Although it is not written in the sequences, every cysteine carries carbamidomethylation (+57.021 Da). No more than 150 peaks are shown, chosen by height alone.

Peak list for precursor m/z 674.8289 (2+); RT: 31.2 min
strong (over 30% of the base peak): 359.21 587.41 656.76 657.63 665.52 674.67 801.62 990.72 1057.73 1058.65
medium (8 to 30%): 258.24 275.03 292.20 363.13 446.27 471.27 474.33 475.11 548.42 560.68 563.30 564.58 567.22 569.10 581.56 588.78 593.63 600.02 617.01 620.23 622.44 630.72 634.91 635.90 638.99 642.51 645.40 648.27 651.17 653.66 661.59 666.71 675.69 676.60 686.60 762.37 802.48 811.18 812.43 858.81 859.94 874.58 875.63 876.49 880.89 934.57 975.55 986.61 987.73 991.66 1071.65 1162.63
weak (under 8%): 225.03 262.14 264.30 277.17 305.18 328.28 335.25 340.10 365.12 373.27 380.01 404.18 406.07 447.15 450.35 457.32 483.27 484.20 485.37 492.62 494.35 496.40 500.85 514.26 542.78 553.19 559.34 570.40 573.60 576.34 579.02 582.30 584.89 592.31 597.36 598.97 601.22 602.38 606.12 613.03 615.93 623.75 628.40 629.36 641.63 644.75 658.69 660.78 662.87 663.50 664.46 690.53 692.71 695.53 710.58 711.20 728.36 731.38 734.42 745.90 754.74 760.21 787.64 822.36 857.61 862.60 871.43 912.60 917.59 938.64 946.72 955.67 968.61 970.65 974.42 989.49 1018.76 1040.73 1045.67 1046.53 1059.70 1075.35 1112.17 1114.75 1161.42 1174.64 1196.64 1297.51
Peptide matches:
1. YQAGQDVLDPSR [secure]
PTMs: none
Chemical formula: C57H89N17O21
Calculated monoisotopic mass: 1347.6419 Da
Matched intensity: 40%
Bond coverage: 10 of 11
Observed mass: 1347.643 Da
Residues the ladder does not order: G4-Q5
Interpreted peaks: 262.14 (y2), 264.30 (a2), 292.20 (b2), 335.25 (a3), 359.21 (y3), 363.13 (b3), 457.32 (y4-NH3), 474.33 (y4), 548.42 (b5), 570.40 (y5-NH3), 587.41 (y5), 593.63 (y11++), 645.40 (b6-H2O), 663.50 (b6), 665.52 (prec-H2O++), 686.60 (y6), 762.37 (b7), 801.62 (y7), 802.48 (y7 isotope), 857.61 (b8-H2O), 875.63 (b8), 912.60 (y8-NH3), 968.61 (y9-H2O), 986.61 (y9), 987.73 (y9 isotope), 990.72 (b9), 991.66 (b9 isotope), 1057.73 (y10), 1058.65 (y10 isotope), 1174.64 (b11)

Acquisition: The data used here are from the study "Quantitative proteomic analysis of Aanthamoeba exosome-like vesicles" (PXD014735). Derived from Acanthamoeba castellanii. The sample: strain: ATCC 30010; material: extracellular vesicles from culture supernatant; medium: PYG medium (proteose peptone yeast extract glucose); extract: exosome-like vesicle protein, trypsin digest, desalted. enzyme=trypsin. The fragmentation method was CID, and the measurements were made on LTQ Orbitrap. Fragment m/z values are accurate only to about 0.5.